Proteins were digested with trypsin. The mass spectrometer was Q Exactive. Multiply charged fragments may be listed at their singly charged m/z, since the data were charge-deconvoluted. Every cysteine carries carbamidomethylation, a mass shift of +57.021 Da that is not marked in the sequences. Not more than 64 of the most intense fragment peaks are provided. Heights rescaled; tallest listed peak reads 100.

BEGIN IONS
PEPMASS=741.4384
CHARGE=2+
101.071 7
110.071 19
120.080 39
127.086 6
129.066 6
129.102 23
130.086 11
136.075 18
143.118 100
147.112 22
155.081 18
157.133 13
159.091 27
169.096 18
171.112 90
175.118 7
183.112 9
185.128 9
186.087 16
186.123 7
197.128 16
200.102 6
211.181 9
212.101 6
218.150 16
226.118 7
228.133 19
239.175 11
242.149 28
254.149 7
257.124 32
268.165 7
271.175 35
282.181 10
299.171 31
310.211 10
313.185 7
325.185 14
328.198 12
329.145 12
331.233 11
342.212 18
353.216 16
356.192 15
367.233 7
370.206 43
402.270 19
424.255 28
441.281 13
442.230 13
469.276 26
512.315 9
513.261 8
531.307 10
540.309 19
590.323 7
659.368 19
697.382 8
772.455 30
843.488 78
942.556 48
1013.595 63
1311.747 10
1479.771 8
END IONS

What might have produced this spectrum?
AVAGGLAVALQEALAK
Posterior probability: 0.99
Alternative assignments: none

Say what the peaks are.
{"143.118": "a2", "171.112": "b2", "843.488": "y8", "1013.595": "y10", "942.556": "y9", "271.175": "a4", "299.171": "b4", "772.455": "y7", "242.149": "b3", "469.276": "b6", "129.102": "y1-H2O", "147.112": "y1", "659.368": "y6", "228.133": "int. VAG", "402.270": "y4", "540.309": "b7", "218.150": "y2", "186.087": "int. AGG", "356.192": "b5", "441.281": "a6", "157.133": "int. LA-CO", "442.230": "int. ALQE", "329.145": "int. QEA", "328.198": "a5", "331.233": "y3", "130.086": "y1-NH3", "1311.747": "y14", "531.307": "y5", "512.315": "a7", "185.128": "int. LA", "101.071": "immonium Q", "313.185": "int. ALQ", "129.066": "int. AG"}

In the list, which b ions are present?
b2, b3, b4, b5, b6 and b7.

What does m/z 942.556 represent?
The ion observed at m/z 942.556 is y9. It represents the last 9 residues (VALQEALAK), charge 1+.

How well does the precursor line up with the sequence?
We calculate m/z 741.4379, so the error is +0.6 ppm.